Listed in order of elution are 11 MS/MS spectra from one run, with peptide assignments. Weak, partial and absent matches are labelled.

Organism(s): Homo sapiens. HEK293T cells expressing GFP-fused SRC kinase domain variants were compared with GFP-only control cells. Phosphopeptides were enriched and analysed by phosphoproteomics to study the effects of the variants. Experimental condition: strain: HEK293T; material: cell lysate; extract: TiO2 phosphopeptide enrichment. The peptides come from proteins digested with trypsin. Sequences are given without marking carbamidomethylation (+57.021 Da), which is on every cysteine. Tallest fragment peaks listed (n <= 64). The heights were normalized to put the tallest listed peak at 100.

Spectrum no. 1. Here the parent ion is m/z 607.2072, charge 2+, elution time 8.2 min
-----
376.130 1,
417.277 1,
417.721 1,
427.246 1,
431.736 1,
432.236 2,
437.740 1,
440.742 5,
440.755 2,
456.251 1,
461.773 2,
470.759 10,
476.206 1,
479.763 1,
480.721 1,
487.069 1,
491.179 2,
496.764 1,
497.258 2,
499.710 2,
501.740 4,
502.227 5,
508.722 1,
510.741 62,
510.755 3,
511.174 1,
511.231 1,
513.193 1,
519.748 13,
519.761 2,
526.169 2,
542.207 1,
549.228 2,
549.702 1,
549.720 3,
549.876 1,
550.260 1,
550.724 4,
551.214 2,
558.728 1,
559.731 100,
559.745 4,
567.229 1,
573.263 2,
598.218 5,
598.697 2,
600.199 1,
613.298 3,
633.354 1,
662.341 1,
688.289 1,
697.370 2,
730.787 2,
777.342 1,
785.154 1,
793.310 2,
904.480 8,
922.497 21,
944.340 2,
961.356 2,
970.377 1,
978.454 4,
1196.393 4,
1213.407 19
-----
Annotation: 613.298: y5, 970.377: y7 +Y[Phospho]N, 487.069: b2 +Y[Phospho]Y[Phospho], 785.154: b5-H2O, 598.697: prec-NH3++, 1213.407: prec
Peptide matches:
1) Y[Phospho]Y[Phospho]NSDVHR [0.90]
Intensity explained: 8%
From protein: Spermidine synthase (SRM, P19623)
Taxon: Homo sapiens
Residues whose order the peaks leave open: S4-R8

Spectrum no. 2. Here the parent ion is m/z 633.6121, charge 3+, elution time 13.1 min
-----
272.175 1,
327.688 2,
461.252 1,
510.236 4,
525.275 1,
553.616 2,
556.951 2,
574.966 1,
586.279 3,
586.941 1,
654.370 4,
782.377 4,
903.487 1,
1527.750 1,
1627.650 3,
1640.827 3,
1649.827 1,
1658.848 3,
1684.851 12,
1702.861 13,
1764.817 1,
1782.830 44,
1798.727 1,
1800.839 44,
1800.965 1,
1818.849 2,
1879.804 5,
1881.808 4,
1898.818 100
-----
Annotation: 272.175: y2 +PR, 654.370: y5 +PER, 327.688: y5++, 510.236: y8++ +PTS[Phospho], 525.275: b5, 1627.650: b14, 461.252: y8-H3PO4++, 782.377: b8-H3PO4, 1898.818: prec
Peptide matches:
1) RPAEATSS[Phospho]PTS[Phospho]PERPR [0.70]
2) RPAEATSS[Phospho]PT[Phospho]SPERPR [0.05]
3) RPAEATS[Phospho]SPTS[Phospho]PERPR [0.05]
4) RPAEAT[Phospho]SSPTS[Phospho]PERPR [0.05]
From protein: Multiple myeloma tumor-associated protein 2 (MMTAG2, Q9BU76)
Taxon: Homo sapiens

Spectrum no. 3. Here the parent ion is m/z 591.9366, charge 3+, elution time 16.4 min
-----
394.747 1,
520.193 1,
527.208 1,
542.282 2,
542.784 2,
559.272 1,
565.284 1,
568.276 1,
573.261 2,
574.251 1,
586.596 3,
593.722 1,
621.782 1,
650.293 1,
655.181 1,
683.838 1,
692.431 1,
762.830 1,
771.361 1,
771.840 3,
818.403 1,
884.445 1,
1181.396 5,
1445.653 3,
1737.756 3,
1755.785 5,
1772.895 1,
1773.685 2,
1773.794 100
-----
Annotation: 573.261: b5, 771.361: b7 +PT, 884.445: b8 +L, 771.840: b13++, 542.282: y5-H2O, 762.830: b13-H2O++, 559.272: prec-H3PO4+++, 1773.794: prec
Peptide matches:
1) RTEEGPTLSY[Phospho]GRDGR [0.70]
2) RTEEGPTLS[Phospho]YGRDGR [0.20]
From protein: Matrin-3 (MATR3, P43243)
Taxon: Homo sapiens

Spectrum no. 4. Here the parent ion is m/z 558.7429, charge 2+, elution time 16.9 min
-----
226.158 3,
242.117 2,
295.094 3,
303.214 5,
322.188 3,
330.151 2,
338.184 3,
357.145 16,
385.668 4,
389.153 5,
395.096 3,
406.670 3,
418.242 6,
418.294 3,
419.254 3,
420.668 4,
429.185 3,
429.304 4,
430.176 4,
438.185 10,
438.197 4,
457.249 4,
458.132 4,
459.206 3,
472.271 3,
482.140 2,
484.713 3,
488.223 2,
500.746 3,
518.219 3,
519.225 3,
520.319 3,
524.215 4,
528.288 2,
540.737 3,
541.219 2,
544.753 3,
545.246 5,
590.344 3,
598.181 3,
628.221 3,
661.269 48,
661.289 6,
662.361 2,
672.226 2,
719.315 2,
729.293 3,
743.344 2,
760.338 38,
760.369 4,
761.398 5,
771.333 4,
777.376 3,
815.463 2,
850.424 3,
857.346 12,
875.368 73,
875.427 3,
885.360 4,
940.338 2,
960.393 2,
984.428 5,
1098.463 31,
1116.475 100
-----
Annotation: 338.184: y2 +YR, 760.338: y6, 875.368: y7 +D, 438.185: y7++, 242.117: b3 +GPS, 357.145: b4 +D, 662.361: y6-H3PO4, 777.376: y7-H3PO4, 857.346: y7-H2O, 429.185: y7-H2O++, 1116.475: prec
Peptide matches:
1) GPSDAT[Phospho]GLYR [0.45]
2) GPSDATGLY[Phospho]R [0.15]

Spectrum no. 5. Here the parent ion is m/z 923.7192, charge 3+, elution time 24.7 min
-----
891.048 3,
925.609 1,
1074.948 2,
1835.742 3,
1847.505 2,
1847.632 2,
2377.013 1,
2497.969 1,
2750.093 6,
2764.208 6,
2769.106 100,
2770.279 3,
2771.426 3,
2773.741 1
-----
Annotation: -
Peptide matches: no reliable match

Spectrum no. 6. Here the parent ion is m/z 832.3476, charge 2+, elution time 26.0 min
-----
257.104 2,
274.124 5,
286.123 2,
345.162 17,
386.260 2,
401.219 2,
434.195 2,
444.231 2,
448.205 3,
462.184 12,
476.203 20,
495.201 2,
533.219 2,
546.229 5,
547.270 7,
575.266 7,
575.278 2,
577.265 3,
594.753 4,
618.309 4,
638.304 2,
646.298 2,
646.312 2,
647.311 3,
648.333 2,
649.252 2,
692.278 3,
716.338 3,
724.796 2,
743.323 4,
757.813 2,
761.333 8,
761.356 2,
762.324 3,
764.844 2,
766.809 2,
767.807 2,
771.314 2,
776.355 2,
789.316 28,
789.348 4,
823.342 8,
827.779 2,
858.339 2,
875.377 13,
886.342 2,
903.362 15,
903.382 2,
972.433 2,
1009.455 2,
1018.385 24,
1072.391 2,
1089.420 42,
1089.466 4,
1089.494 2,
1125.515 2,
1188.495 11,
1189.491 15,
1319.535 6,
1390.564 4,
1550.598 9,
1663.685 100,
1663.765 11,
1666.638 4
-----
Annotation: 692.278: y5, 789.316: y6 +P, 903.362: y7 +N, 1018.385: y8 +D, 1089.420: y9 +A, 1188.495: y10 +V, 594.753: y10++, 1319.535: y11 +M, 1390.564: y12 +A, 1550.598: y13 +C, 274.124: b2 +LC, 345.162: b3 +A, 476.203: b4 +M, 575.266: b5 +V, 646.312: b6 +A, 761.333: b7 +D, 875.377: b8 +N, 972.433: b9 +P, 771.314: y6-H2O, 886.342: y7-NH3, 1072.391: y9-NH3, 766.809: y13-H2O++, 743.323: b7-H2O, 858.339: b8-NH3, 448.205: a4, 547.270: a5, 618.309: a6, 823.342: prec-H2O++, 1663.685: prec, 462.184: internal CAMV, 1189.491: y10 isotope
Peptide matches:
1) LCAMVADNPSY[Phospho]NTK [0.99]
Intensity explained: 82%
From protein: DNA ligase 3 (LIG3, P49916)
Taxon: Homo sapiens
Residues whose order the peaks leave open: S10-K14

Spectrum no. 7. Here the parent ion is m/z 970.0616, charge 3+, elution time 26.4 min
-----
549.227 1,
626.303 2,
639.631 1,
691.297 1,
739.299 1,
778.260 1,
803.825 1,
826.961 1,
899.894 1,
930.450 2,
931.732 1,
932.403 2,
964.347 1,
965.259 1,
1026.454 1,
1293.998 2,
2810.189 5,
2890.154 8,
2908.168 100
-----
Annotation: 930.450: y8, 549.227: y9++ +S[Phospho], 691.297: b7, 1293.998: b24++, 2908.168: prec
Peptide matches:
1) VDSSTNSS[Phospho]PSPQQSESLS[Phospho]PAHTSDFR [0.20]
2) VDSSTNSSPS[Phospho]PQQSESLS[Phospho]PAHTSDFR [0.20]
3) VDSSTNSSPSPQQS[Phospho]ESLS[Phospho]PAHTSDFR [0.05]

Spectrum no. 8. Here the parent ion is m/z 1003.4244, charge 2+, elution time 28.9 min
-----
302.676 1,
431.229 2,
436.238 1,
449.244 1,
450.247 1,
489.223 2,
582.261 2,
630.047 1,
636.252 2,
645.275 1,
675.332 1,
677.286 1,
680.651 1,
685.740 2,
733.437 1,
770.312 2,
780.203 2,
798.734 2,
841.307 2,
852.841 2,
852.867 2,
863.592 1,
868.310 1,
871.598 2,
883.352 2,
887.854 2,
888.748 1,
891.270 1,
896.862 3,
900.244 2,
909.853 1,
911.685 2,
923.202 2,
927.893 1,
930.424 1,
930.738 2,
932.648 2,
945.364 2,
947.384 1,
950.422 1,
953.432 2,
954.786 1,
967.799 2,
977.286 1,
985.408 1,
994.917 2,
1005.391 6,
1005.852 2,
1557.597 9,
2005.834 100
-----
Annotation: 436.238: y4, 1557.597: y13, 852.841: y14++ +F, 449.244: b4, 675.332: b6 +PE, 770.312: y13-H2O++, 887.854: y15-NH3++, 431.229: b4-H2O, 930.424: b9-H2O, 994.917: prec-NH3++, 2005.834: prec
Peptide matches:
1) ITSFPESEGYS[Phospho]YETSTK [0.30]
2) ITSFPESEGY[Phospho]SYETSTK [0.20]
3) ITSFPES[Phospho]EGYSYETSTK [0.20]
4) ITSFPESEGYSY[Phospho]ETSTK [0.15]
From protein: Microtubule-associated protein 1B (MAP1B, P46821)
Taxon: Homo sapiens

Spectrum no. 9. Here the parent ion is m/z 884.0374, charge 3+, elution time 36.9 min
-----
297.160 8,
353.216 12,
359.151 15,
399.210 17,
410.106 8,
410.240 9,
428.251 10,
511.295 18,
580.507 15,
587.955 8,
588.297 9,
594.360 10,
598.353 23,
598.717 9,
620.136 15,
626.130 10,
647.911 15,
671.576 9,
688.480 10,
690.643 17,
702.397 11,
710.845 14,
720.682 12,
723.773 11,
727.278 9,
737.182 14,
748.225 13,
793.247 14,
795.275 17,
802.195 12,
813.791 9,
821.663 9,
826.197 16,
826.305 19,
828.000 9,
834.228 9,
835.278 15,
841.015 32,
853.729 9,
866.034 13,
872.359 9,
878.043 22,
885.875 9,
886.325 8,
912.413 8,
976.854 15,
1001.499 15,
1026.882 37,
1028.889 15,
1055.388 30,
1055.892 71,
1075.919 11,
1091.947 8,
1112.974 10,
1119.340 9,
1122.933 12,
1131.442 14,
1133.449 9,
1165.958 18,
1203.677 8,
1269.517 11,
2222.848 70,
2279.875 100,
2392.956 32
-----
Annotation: 399.210: y3 +SHR, 1026.882: y17++, 1055.388: y18++ +G, 2222.848: y19 +L, 2279.875: y20 +G, 2392.956: y21 +L, 428.251: b5, 598.353: b7 +LG, 1131.442: y20-H2O++, 353.216: b4-H2O, 410.240: b5-H2O, 1055.892: y18++ isotope
Peptide matches:
1) IGSLGLGTGEDDDY[Phospho]VDDFNSTSHR [0.85]
Intensity explained: 40%
From protein: Centrosomal protein 43 (CEP43, O95684)
Taxon: Homo sapiens
Residues whose order the peaks leave open: I1-S3, T8-T21, S22-R24

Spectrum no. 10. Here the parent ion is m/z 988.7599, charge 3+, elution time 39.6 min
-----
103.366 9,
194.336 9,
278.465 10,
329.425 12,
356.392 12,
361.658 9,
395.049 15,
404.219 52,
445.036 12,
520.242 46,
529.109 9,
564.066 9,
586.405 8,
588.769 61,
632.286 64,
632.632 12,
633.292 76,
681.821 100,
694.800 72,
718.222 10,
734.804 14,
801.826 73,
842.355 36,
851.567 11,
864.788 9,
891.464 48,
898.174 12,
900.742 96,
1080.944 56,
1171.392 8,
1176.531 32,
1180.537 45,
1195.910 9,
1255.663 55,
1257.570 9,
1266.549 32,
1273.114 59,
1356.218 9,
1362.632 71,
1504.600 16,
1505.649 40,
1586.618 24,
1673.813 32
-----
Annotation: 404.219: y3 +QEK, 1176.531: y10, 588.769: y10++, 632.286: y11++ +S, 1362.632: y12 +V, 681.821: y12++
Peptide matches:
1) GIQY[Phospho]IDLSSDSEDVVSPNCSNTVQEK [0.60]

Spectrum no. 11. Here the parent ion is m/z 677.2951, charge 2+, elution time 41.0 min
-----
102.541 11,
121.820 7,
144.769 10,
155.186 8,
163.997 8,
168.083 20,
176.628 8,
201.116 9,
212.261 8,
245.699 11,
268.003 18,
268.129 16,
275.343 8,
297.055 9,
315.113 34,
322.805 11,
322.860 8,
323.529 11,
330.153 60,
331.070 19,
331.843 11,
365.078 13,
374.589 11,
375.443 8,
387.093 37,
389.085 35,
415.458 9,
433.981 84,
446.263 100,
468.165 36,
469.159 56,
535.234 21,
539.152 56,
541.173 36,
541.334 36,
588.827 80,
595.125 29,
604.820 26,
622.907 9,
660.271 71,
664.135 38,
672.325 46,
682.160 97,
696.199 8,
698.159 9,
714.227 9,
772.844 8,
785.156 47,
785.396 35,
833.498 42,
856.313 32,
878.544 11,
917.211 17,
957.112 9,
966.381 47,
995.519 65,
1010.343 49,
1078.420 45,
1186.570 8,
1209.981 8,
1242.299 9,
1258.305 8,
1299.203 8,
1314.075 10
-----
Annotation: 446.263: y4, 995.519: y8, 682.160: b4, 1078.420: b8, 541.334: y5-H2O, 664.135: b4-H2O, 331.070: a2
Peptide matches:
1) DY[Phospho]YCILGIEK [0.80]
2) DYY[Phospho]CILGIEK [0.05]
From protein: DnaJ homolog subfamily B member 4 (DNAJB4, Q9UDY4)
Taxon: Homo sapiens